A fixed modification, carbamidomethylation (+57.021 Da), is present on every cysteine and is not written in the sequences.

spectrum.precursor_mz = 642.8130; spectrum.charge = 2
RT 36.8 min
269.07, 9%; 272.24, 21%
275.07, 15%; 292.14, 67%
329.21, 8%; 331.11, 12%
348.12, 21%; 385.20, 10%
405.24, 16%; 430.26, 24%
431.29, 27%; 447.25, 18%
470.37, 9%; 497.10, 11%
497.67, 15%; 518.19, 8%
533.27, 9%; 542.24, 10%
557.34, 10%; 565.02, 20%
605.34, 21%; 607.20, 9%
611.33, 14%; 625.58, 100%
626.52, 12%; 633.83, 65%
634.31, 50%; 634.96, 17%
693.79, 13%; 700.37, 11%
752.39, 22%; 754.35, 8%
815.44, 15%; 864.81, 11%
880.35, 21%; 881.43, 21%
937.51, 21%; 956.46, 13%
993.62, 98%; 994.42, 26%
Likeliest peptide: YQLQM[Oxidation]SAVNSK [very high, 99%]
Modified residues: oxidation on M5 | Molecular formula: C54H89N15O19S | Calculated mass: 1283.6180 Da | Bonds covered: 7 of 10 | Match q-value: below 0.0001 | Source protein: Fibronectin type-III domain-containing protein (AB1Y20_008477, A0AB34ITZ6) | Organism: Prymnesium parvum | Observed mass: 1283.611 Da | Order not shown by the fragments: Y1-Q2, N9-K11
Assigned peaks: 993.62: y9; 292.14: b2; 633.83: parent-H2O^2+; 430.26: y4-NH3; 752.39: y7; 348.12: y3; 880.35: y8; 605.34: y6; 937.51: b8; 447.25: y4; 405.24: b3; 275.07: b2-NH3; 533.27: b4; 518.19: y5

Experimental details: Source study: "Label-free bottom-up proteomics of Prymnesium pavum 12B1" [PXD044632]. The sample was taken from Prymnesium parvum. Experimental condition: strain: 12B1; material: lyophilized cell pellet; extract: tryptic peptides (urea/SDS lysate). Proteolytic enzyme: trypsin. Peptides were fragmented with CID and the spectra were recorded on Orbitrap Fusion. MS2 resolution: low (0.5 m/z tolerance).